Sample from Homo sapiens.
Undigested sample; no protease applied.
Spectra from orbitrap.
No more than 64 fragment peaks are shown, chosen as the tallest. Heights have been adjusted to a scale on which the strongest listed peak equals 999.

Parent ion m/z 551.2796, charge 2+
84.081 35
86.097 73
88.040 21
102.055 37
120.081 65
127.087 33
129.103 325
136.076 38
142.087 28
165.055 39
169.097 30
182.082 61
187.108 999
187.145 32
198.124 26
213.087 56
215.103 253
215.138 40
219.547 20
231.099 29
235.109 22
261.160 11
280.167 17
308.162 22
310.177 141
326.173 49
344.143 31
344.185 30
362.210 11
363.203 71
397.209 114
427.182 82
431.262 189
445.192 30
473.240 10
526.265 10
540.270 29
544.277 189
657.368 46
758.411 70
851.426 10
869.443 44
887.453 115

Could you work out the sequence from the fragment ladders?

Precursor (2+) at m/z 551.2796: neutral mass 1100.545 Da.

Start at 19.018 (water plus a proton) and follow the y series from the C-terminus:
y1 182.082: +163.064 = Y
y2 310.177: +128.095 = K
y3 397.209: +87.032 = S
y4 544.277: +147.068 = F
y5 657.368: +113.091 = L/I
y6 758.411: +101.043 = T
y7 887.453: +129.042 = E
Last y ion to whole peptide (MH+): 214.10 = a gap that fits D + V (order open)

b ladder from the N-terminus, baseline proton = 1.007:
b2 215.103: +214.096 = a gap that fits D + V (order open)
b3 344.143: +129.040 = E
b4 445.192: +101.049 = T

Reading, N- to C-terminus: [214.096 Da]ETLFSKY (unresolved stretches are given as masses). I and L are not distinguished.

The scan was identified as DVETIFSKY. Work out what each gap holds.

Gap 214.096 -> DV (214.095)
Peptide mass: 1100.539 Da (calculated).

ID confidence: 0.99
Ion assignments:
K-NH3 immonium	84.081
L/I immonium	86.097
a1	88.040
E immonium	102.055
F immonium	120.081
Y immonium	136.076
y1	182.082
a2	187.108
internal-TI-CO	187.145
internal-ET-H2O	213.087
b2	215.103
internal-TI	215.138
internal-ET	231.099
internal-FS	235.109
internal-IF	261.160
y2	310.177
internal-ETI-H2O	326.173
b3	344.143
internal-ETI	344.185
internal-TIF	362.210
internal-FSK	363.203
y3	397.209
b4-H2O	427.182
b4	445.192
y4-H2O	526.265
b5-H2O	540.270
y4	544.277
y5	657.368
y6	758.411
y7-H2O	869.443
y7	887.453